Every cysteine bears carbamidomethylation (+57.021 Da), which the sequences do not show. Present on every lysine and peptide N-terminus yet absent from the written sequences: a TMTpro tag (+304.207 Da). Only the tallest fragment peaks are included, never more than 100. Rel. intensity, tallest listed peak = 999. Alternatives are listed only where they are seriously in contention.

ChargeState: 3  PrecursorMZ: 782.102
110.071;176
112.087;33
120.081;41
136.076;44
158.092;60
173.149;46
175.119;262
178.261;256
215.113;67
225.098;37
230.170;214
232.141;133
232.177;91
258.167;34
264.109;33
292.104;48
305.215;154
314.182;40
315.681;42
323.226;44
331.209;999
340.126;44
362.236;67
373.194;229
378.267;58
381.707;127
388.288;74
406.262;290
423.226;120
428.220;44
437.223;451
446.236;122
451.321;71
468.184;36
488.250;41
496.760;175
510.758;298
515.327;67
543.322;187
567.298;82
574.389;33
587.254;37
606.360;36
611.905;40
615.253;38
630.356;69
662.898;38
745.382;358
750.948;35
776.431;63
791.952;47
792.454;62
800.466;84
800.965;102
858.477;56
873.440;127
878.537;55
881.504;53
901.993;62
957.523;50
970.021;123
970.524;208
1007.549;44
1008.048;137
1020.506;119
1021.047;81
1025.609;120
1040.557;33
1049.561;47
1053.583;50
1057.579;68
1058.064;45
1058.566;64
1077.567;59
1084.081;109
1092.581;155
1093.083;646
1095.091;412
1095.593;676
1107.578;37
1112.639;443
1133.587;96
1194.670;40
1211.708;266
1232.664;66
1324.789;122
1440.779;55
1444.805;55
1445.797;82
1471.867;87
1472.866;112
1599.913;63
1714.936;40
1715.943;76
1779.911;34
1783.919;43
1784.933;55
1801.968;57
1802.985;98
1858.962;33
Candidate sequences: {"THSDQFLVSFKDVGR": "99%"}
Theoretical neutral mass: 2343.2832 Da; Cleavages seen: 14 of 14; Organism: Mus musculus; Neutral mass: 2343.284 Da; Order taken from the database: none
Labelled peaks: 175.119 y1; 232.141 y2; 331.209 y3; 446.236 y4; 878.537 y5; 1025.609 y6; 1112.639 y7; 1211.708 y8; 606.360 y8++; 1324.789 y9; 662.898 y9++; 1471.867 y10; 1599.913 y11; 800.466 y11++; 1714.936 y12; 1801.968 y13; 970.021 y14++; 406.262 b1; 543.322 b2; 630.356 b3; 315.681 b3++; 745.382 b4; 373.194 b4++; 873.440 b5; 437.223 b5++; 1020.506 b6; 510.758 b6++; 1133.587 b7; 567.298 b7++; 1232.664 b8; 1007.549 b12++; 158.092 y1-NH3; 215.113 y2-NH3; 314.182 y3-NH3; 1194.670 y8-NH3; 791.952 y11-NH3++; 378.267 a1; 515.327 a2; 776.431 prec-NH3+++; 225.098 int HS; 340.126 int HSD; 468.184 int HSDQ; 110.071 imm. H; 112.087 imm. R-NH3; 120.081 imm. F; 305.215 cleaved tag; 792.454 y11-NH3++ 13C; 800.965 y11++ 13C; 970.524 y14++ 13C; 1472.866 y10 13C; 1715.943 y12 13C; 1802.985 y13 13C

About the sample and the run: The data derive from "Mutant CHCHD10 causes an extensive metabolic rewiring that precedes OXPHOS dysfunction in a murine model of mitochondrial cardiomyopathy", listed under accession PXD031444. The sample derives from Mus musculus. Sample conditions: material: heart. The proteins had been digested by trypsin. Mass spectrometer: Orbitrap Fusion Lumos. Fragmentation method: HCD.